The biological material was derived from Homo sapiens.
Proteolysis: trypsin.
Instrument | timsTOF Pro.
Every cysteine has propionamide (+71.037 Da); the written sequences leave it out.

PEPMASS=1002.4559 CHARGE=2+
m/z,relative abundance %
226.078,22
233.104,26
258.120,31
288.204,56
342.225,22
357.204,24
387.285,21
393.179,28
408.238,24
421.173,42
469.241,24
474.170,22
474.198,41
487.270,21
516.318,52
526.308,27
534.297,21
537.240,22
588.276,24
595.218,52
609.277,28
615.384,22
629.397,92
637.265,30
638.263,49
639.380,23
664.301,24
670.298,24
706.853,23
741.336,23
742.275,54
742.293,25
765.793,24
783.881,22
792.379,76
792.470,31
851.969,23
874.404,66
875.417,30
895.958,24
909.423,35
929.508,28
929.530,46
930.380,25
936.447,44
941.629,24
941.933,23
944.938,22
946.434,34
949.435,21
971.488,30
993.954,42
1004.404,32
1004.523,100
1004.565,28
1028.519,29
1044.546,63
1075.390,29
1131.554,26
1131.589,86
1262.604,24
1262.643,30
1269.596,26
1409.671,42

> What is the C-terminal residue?
Arginine, R.

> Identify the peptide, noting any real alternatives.
DAAYCFMSDHYLEVLR, 99%

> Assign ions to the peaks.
{"288.204": "y2", "393.179": "a4", "421.173": "b4", "516.318": "y4", "595.218": "b5", "629.397": "y5", "742.293": "b6", "792.379": "y12^2", "792.470": "y6", "909.423": "y14^2", "929.530": "y7", "944.938": "y15^2", "993.954": "parent-NH3^2", "1044.546": "y8", "1075.390": "b9", "1131.589": "y9", "1262.604": "y10", "1409.671": "y11"}

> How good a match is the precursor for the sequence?
Since the calculated m/z is 1002.4531, the error works out to +2.8 ppm.